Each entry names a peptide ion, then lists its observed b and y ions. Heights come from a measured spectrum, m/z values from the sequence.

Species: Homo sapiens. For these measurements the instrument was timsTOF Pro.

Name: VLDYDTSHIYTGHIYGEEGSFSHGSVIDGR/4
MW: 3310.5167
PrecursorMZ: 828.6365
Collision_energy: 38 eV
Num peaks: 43
213.1598 49 b2+
232.1404 82 y2+
328.1867 49 b3+
347.1674 23 y3+
420.7198 40 y8++
460.2514 20 y4+
464.2358 38 y9++
491.2500 23 b4+
537.7700 40 y10++
559.3198 38 y5+
581.2860 28 y11++
606.2770 42 b5+
609.7968 57 y12++
646.3519 31 y6+
674.3180 39 y13++
683.3197 34 b12++
703.3734 42 y7+
738.8393 7 y14++
751.8492 75 b13++
767.3500 75 y15++
794.3567 28 b7+
808.3912 17 b14++
840.4323 13 y8+
848.8817 100 y16++
889.9229 16 b15++
905.4238 23 y17++
918.4336 6 b16++
927.4643 71 y9+
931.4156 20 b8+
973.9532 39 y18++
1002.4639 23 y19++
1044.4996 16 b9+
1075.9869 30 b19++
1134.5194 71 y21++
1161.5647 8 y11+
1191.0615 16 y22++
1193.0371 24 b21++
1207.5630 16 b10+
1236.5531 14 b22++
1259.5909 12 y23++
1303.1069 6 y24++
1347.6288 6 y13+
1365.6321 7 b12+

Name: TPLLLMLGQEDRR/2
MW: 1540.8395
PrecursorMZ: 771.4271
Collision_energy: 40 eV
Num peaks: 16
312.1918 55 b3+
331.2201 100 y2+
425.2758 80 b4+
446.2470 12 y3+
538.3599 42 b5+
669.4004 35 b6+
703.3482 23 y5+
760.3696 50 y6+
782.4844 36 b7+
873.4537 18 y7+
1004.4942 23 y8+
1096.6071 20 b10+
1117.5782 34 y9+
1211.6340 9 b11+
1343.7463 12 y11+
1367.7351 9 b12+

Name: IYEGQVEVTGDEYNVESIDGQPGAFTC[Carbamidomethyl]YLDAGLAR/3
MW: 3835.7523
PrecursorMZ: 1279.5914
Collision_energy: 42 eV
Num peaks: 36
246.1561 24 y2+
359.2401 29 y3+
406.1973 26 b3+
416.2616 22 y4+
487.2987 44 y5+
591.2773 46 b5+
602.3256 62 y6+
679.3321 41 y12++
690.3457 67 b6+
715.4097 21 y7+
756.3692 100 y14++
819.3883 38 b7+
820.3985 10 y15++
848.9092 48 y16++
878.4730 10 y8+
906.4227 54 y17++
918.4567 41 b8+
962.9647 62 y18++
1006.4807 61 y19++
1019.5044 40 b9+
1038.5037 21 y9+
1071.0021 29 y20++
1076.5259 20 b10+
1120.5363 56 y21++
1139.5514 35 y10+
1177.5577 38 y22++
1191.5529 33 b11+
1259.0894 24 y23++
1286.6198 47 y11+
1323.6107 38 y24++
1381.1241 23 y25++
1409.6349 26 y26++
1460.1587 50 y27++
1483.6587 21 b13+
1509.6929 33 y28++
1511.7311 52 y14+

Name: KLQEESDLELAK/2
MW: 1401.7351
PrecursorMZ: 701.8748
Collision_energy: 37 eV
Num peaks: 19
218.1499 24 y2+
242.1863 100 b2+
331.2340 29 y3+
370.2449 39 b3+
460.2766 26 y4+
499.2875 54 b4+
573.3607 77 y5+
628.3301 24 b5+
688.3876 49 y6+
715.3621 22 b6+
775.4196 41 y7+
830.3890 66 b7+
904.4622 24 y8+
943.4731 61 b8+
1033.5048 54 y9+
1072.5157 63 b9+
1161.5634 47 y10+
1185.5997 64 b10+
1274.6475 21 y11+

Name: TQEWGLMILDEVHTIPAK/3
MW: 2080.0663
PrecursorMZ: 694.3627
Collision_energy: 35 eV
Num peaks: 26
218.1499 35 y2+
230.1135 53 b2+
315.2027 100 y3+
359.1561 50 b3+
383.2345 31 y7++
428.2867 19 y4+
505.2693 51 y9++
529.3344 43 y5+
545.2354 31 b4+
561.8113 33 y10++
602.2569 13 b5+
618.3533 20 y11++
666.3933 51 y6+
683.8736 63 y12++
715.3409 19 b6+
740.4156 19 y13++
765.4617 30 y7+
768.9263 37 y14++
846.3815 29 b7+
861.9660 18 y15++
894.5043 33 y8+
926.4873 7 y16++
1009.5313 19 y9+
1122.6154 47 y10+
1235.6995 7 y11+
1366.7399 8 y12+

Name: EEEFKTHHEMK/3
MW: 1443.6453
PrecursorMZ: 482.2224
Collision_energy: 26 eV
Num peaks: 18
259.0925 45 b2+
272.6310 54 y4++
278.1533 64 y2+
332.1529 56 b5++
341.1605 31 y5++
391.6843 100 y6++
407.1959 28 y3+
455.7318 62 y7++
529.2660 46 y8++
535.2035 62 b4+
544.2548 83 y4+
593.7873 63 y9++
658.3086 25 y10++
681.3137 66 y5+
782.3614 84 y6+
901.4050 64 b7+
910.4564 11 y7+
1057.5248 39 y8+

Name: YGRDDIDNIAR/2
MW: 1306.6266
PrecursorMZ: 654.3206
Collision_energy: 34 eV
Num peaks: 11
221.0921 76 b2+
473.2831 100 y4+
492.2201 73 b4+
588.3100 49 y5+
607.2471 69 b5+
701.3940 36 y6+
720.3311 70 b6+
835.3581 62 b7+
931.4479 34 y8+
949.4010 14 b8+
1062.4851 41 b9+

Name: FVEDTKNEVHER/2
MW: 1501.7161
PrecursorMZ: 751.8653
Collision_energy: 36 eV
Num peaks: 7
247.1441 93 b2+
304.1616 100 y2+
491.2137 24 b4+
540.2889 37 y4+
783.3744 94 y6+
911.4694 41 y7+
1012.5170 19 y8+

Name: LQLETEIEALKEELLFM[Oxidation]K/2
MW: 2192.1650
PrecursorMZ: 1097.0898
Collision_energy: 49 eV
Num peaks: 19
242.1499 72 b2+
294.1482 35 y2+
355.2340 55 b3+
441.2166 40 y3+
484.2766 24 b4+
554.3007 100 y4+
585.3243 9 b5+
667.3848 48 y5+
714.3668 62 b6+
796.4274 47 y6+
827.4509 59 b7+
925.4699 39 y7+
956.4935 43 b8+
1027.5306 36 b9+
1053.5649 9 y8+
1140.6146 68 b10+
1166.6489 11 y9+
1237.6860 21 y10+
1397.7522 42 b12+

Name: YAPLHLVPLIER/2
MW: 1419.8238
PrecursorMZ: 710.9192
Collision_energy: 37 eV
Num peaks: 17
235.1077 23 b2+
304.1616 37 y2+
332.1605 51 b3+
417.2456 6 y3+
445.2445 29 b4+
530.3297 20 y4+
582.3035 95 b5+
627.3824 88 y5+
695.3875 35 b6+
726.4509 100 y6+
794.4559 13 b7+
839.5349 58 y7+
976.5938 66 y8+
1004.5928 20 b9+
1089.6779 30 y9+
1186.7307 14 y10+
1246.7195 17 b11+

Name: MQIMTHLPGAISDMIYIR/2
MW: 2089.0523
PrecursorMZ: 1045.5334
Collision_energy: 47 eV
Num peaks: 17
260.1064 88 b2+
288.2030 45 y2+
373.1904 97 b3+
451.2664 38 y3+
504.2309 48 b4+
564.3504 60 y4+
605.2786 63 b5+
695.3909 75 y5+
742.3375 100 b6+
855.4216 51 b7+
1009.4958 11 b9+
1010.5339 11 y8+
1138.5925 32 y10+
1235.6453 58 y11+
1280.6489 26 b12+
1348.7294 13 y12+
1485.7882 62 y13+

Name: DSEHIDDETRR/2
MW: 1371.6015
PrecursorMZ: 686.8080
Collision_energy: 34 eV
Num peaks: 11
432.2677 28 y3+
469.1678 61 b4+
561.3104 43 y4+
582.2518 12 b5+
676.3373 86 y5+
697.2787 100 b6+
791.3642 24 y6+
812.3057 94 b7+
904.4483 39 y7+
941.3483 45 b8+
1198.4971 12 b10+

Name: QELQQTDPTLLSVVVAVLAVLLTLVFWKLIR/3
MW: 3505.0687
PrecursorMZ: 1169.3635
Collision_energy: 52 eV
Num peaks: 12
499.2511 100 b4+
627.3097 34 b5+
701.4526 18 y11++
715.4614 19 y5+
843.0475 31 y14++
862.5298 18 y6+
961.5982 50 y7+
1074.6823 37 y8+
1175.7300 16 y9+
1176.7609 16 y21++
1288.8140 34 y10+
1332.3531 96 y24++